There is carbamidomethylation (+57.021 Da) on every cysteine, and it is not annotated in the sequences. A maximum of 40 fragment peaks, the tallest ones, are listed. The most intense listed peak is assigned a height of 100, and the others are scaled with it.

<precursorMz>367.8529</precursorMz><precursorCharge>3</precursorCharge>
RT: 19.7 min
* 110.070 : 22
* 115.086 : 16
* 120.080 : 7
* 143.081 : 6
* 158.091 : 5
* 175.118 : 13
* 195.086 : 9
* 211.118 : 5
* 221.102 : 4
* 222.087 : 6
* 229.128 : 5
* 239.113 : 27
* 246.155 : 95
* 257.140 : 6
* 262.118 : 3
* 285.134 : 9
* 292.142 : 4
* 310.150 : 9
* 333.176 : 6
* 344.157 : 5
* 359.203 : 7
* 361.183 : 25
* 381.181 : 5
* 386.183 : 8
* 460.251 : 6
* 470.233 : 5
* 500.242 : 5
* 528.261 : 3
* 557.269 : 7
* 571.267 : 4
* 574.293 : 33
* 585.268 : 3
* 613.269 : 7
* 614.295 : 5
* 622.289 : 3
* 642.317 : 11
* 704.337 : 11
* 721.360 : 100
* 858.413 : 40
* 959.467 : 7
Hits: {"AATHFNVDAR": "confident, 99%"}
Modified residues: none
Chemical formula: C47H72N16O15
Monoisotopic mass: 1100.5363 Da
Mass error: +0.5 ppm
Intensity explained: 87%
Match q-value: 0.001
From protein: Filamin-A (cher, Q9VEN1)
Position in protein: 758-767
Precursor neutral mass: 1100.537 Da
Termini: one end was not made by the enzyme
Peaks accounted for:
* 110.070 : 22 (imm. H)
* 115.086 : 16 (a2+)
* 120.080 : 7 (imm. F)
* 143.081 : 6 (b2+)
* 158.091 : 5 (y1-NH3+)
* 175.118 : 13 (y1+)
* 195.086 : 9 (?)
* 211.118 : 5 (int. TH-CO)
* 221.102 : 4 (int. TH-H2O)
* 222.087 : 6 (?)
* 229.128 : 5 (y2-NH3+)
* 239.113 : 27 (int. TH)
* 246.155 : 95 (y2+)
* 257.140 : 6 (int. HF-CO)
* 262.118 : 3 (int. FN)
* 285.134 : 9 (int. HF)
* 292.142 : 4 (int. ATH-H2O)
* 310.150 : 9 (int. ATH)
* 333.176 : 6 (?)
* 344.157 : 5 (y3-NH3+)
* 359.203 : 7 (?)
* 361.183 : 25 (y3+)
* 381.181 : 5 (b4+)
* 386.183 : 8 (int. THF)
* 460.251 : 6 (y4+)
* 470.233 : 5 (?)
* 500.242 : 5 (?)
* 528.261 : 3 (b5+)
* 557.269 : 7 (y5-NH3+)
* 571.267 : 4 (?)
* 574.293 : 33 (y5+)
* 585.268 : 3 (?)
* 613.269 : 7 (?)
* 614.295 : 5 (?)
* 622.289 : 3 (?)
* 642.317 : 11 (?)
* 704.337 : 11 (y6-NH3+)
* 721.360 : 100 (y6+)
* 858.413 : 40 (y7+)
* 959.467 : 7 (y8+)

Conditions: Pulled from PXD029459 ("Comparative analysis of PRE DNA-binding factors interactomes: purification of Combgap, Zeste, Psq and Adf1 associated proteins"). Sample origin: Drosophila melanogaster. Conditions of this sample: strain: S2 cells; material: nuclear extract; extract: immunoprecipitation eluate. Protease for the digest: trypsin. Recorded on Orbitrap Fusion Lumos.